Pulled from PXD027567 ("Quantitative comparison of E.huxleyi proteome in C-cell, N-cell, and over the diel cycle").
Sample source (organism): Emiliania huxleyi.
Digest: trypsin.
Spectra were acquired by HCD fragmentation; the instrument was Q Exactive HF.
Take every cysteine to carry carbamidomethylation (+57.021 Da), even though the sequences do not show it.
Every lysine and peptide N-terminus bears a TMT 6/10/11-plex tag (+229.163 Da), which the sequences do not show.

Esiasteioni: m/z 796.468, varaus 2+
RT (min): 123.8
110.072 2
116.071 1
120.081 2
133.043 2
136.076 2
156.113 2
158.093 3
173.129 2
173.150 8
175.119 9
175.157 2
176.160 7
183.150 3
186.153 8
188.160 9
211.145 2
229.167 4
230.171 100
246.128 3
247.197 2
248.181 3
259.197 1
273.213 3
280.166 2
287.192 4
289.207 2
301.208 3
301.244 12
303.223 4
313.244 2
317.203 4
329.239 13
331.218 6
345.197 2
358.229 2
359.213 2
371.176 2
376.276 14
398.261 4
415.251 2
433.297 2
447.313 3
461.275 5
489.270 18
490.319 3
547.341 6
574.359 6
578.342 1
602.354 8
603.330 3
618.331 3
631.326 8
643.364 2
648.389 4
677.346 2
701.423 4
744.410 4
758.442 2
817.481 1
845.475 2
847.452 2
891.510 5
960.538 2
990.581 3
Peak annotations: 376.276 y1 +K | 490.319 y2 +N | 547.341 y3 +G | 648.389 y4 +T | 891.510 y7 +GSV | 990.581 y8 +V | 329.239 b1 +V | 489.270 b2 +C | 602.354 b3 +I | 701.423 b4 +V | 758.442 b5 +G | 845.475 b6 +S | 301.244 a1 | 461.275 a2 | 574.359 a3 | 817.481 a6 | 133.043 immonium C(cam) | 230.171 whole tag
Best match: VCIVGSVTGNK
Confidence: 99%
Modifications: only the fixed ones
Formula: C63[13C]8H124N16[15N]2O20S
Calculated mass: 1590.9169 Da
Matched intensity: 59%
Order not shown by the fragments: none